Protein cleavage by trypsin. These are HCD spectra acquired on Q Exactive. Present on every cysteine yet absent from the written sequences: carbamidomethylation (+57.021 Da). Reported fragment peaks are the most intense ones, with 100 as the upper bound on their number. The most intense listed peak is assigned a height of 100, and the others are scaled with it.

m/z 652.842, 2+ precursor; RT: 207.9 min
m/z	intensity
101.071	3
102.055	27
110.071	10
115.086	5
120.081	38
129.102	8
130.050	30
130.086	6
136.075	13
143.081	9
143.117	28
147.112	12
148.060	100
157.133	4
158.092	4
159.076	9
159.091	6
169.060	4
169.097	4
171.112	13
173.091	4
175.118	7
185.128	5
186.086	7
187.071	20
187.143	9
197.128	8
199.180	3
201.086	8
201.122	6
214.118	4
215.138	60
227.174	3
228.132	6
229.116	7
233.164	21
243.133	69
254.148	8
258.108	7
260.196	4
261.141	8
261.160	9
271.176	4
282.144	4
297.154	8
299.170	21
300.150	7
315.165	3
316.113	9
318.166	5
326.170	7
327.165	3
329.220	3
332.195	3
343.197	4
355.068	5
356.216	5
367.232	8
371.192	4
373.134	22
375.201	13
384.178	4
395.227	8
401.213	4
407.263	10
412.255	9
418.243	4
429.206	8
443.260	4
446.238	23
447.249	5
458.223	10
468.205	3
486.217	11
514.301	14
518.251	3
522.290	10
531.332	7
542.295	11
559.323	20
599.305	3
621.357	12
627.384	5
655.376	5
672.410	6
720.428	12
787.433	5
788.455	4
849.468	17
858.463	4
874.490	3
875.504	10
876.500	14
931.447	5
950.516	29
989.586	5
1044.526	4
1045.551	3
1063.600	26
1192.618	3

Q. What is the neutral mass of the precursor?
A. 1303.669 Da, obtained as 2 × (m/z − 1.00728).

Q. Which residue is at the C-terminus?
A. Glutamate, i.e. E.

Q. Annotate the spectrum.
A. 102.055 immonium E | 120.081 immonium F | 130.050 y(1)-H2O | 148.060 y(1) | 233.164 a(2) | 243.133 y(2)-H2O | 258.108 internal AEG | 261.141 y(2) | 261.160 b(2) | 299.170 internal LNA | 300.150 y(3)-H2O | 316.113 internal DAE | 318.166 y(3) | 371.192 internal AEGI | 373.134 internal DAEG | 375.201 b(3) | 412.255 internal LNAL | 418.243 a(4) | 429.206 b(4)-NH3 | 446.238 b(4) | 518.251 y(5) | 542.295 b(5)-NH3 | 559.323 b(5) | 655.376 b(6)-NH3 | 672.410 b(6) | 787.433 b(7) | 858.463 b(8) | 1044.526 b(10)

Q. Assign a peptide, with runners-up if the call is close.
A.
#1 FLNALIDAEGIE (confidence 99%)